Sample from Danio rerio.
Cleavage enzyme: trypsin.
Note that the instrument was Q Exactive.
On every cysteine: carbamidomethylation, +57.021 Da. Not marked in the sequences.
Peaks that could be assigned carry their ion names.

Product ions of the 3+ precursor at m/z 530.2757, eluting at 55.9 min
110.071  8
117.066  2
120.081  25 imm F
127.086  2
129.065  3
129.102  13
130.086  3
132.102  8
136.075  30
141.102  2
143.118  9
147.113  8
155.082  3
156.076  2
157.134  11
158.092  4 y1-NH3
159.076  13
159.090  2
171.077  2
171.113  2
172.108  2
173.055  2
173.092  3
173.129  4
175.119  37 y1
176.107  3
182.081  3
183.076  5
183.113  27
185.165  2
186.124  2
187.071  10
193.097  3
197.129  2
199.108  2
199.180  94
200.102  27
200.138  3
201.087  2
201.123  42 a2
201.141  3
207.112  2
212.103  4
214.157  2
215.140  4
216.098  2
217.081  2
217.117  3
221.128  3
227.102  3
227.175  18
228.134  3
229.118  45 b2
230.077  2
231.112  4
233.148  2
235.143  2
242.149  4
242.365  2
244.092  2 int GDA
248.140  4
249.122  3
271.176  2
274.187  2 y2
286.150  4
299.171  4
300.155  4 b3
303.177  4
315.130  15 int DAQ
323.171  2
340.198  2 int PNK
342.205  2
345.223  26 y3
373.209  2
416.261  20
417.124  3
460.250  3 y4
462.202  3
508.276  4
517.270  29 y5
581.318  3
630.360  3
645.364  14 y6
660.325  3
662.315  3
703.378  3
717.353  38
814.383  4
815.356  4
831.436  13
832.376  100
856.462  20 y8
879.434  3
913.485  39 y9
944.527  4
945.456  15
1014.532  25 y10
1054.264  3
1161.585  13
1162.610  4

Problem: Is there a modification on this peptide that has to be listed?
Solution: No modifications to list.

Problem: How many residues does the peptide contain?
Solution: It has 15 residues.

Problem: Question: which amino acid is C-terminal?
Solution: Arginine, symbol R.

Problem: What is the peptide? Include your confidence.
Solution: LDAQFTGPNKGDAVR (very high)
Probably co-isolated: LLDGEDIQR (2+), giving 227.18 b2, 303.18 y2, 342.21 b3, 416.26 y3, 660.33 y5, 717.35 y6, 832.38 y7, 945.46 y8